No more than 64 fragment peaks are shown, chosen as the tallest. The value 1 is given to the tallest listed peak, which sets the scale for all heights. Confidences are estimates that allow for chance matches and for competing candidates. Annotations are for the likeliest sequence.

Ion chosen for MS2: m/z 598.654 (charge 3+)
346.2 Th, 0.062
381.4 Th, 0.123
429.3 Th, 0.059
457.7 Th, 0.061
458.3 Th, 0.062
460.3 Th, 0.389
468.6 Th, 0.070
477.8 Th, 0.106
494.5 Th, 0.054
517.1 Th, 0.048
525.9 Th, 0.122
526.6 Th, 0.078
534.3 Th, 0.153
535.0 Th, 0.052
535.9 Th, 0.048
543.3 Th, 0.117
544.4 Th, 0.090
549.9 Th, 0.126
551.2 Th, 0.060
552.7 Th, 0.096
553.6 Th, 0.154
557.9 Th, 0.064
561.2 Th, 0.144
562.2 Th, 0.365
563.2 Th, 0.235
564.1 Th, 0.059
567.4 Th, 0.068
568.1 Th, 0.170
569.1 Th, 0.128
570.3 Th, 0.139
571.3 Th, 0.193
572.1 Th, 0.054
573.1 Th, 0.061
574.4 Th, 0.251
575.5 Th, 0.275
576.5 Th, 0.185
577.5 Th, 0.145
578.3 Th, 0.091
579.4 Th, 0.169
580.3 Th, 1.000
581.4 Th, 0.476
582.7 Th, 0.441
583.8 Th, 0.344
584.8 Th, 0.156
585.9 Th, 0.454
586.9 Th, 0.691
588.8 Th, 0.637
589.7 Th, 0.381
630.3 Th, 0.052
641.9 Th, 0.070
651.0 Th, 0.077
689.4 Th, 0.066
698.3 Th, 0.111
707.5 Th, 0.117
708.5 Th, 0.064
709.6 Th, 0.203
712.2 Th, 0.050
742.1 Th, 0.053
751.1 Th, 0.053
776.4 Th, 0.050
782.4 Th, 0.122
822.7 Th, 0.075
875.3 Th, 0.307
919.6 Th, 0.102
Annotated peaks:
* 381.4 = y3 +SLR[Label:13C(6)]
* 494.5 = y4 +I
* 709.6 = y6 +QS
* 822.7 = y7 +I
* 919.6 = y8 +P
* 460.3 = y8^2
* 582.7 = y11^2 +SGT
* 630.3 = b5
* 875.3 = b8 +SGT
* 543.3 = b10^2 +PI
* 651.0 = b12^2 +QS
* 707.5 = b13^2 +I
* 751.1 = b14^2 +S
* 477.8 = b9-H2O^2
* 534.3 = b10-H2O^2
* 698.3 = b13-H2O^2
Shortlist: {"SHEIYSGTPIQSISLR[Label:13C(6)]": "99%"}
Modified residues: a heavy SILAC label on R16
Bonds covered: 7 of 15
From protein: Histone-lysine N-methyltransferase, H3 lysine-79 specific (DOT1, Q04089)
Neutral mass: 1792.940 Da
Order taken from the database: S1-Y5, S6-T8, Q11-S12, L15-R16

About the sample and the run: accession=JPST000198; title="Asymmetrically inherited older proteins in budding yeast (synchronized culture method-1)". Sample: Saccharomyces cerevisiae. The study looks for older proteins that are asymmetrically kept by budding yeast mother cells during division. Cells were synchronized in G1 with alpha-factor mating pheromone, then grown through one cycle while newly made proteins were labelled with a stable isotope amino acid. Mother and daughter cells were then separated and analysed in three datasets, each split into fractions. Sample details: material: daughter cells; treatment: alpha-factor synchronization; time: one cell cycle after G1 release; fraction: fraction 14. Cleavage enzyme: trypsin. Data acquired on LTQ Orbitrap. MS2 resolution: low (0.5 m/z tolerance).